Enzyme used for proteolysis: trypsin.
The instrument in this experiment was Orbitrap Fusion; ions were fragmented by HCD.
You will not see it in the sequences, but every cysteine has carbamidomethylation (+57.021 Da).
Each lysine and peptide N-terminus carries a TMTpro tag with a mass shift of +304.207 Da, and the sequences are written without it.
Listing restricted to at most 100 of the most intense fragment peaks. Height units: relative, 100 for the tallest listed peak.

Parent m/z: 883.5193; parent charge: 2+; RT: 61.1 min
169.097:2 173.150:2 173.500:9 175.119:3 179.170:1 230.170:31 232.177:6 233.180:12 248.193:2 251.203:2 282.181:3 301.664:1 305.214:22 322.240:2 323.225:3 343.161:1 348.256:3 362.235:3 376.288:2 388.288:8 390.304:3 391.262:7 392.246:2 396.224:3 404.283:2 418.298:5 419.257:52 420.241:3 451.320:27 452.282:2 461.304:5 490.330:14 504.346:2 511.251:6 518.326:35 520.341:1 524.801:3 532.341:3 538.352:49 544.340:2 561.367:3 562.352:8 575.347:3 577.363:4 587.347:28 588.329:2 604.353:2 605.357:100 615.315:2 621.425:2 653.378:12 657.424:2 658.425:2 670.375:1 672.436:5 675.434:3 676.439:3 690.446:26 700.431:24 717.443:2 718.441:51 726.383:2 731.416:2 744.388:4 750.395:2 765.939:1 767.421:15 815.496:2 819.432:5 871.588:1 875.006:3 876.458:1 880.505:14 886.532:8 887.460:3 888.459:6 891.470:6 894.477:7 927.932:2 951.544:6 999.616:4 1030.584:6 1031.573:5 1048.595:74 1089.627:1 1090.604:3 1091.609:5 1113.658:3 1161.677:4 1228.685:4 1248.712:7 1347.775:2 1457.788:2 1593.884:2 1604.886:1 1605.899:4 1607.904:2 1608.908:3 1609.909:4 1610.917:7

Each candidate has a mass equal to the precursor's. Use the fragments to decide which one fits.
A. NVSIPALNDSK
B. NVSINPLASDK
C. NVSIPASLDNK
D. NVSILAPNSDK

A: NVSIPALNDSK.

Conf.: very high
Labelled peaks: [(451.320, "y1"), (538.352, "y2"), (653.378, "y3"), (767.421, "y4"), (880.505, "y5"), (951.544, "y6"), (1048.595, "y7"), (524.801, "y7++"), (1161.677, "y8"), (1248.712, "y9"), (1347.775, "y10"), (419.257, "b1"), (518.326, "b2"), (605.357, "b3"), (718.441, "b4"), (815.496, "b5"), (886.532, "b6"), (999.616, "b7"), (1113.658, "b8"), (1228.685, "b9"), (520.341, "y2-H2O"), (750.395, "y4-NH3"), (1030.584, "y7-H2O"), (1031.573, "y7-NH3"), (587.347, "b3-H2O"), (588.329, "b3-NH3"), (700.431, "b4-H2O"), (391.262, "a1"), (490.330, "a2"), (577.363, "a3"), (690.446, "a4"), (875.006, "parent-NH3++"), (169.097, "PA internal"), (282.181, "IPA internal"), (343.161, "LND internal"), (396.224, "PALN internal"), (511.251, "PALND internal"), (305.214, "cleaved tag")]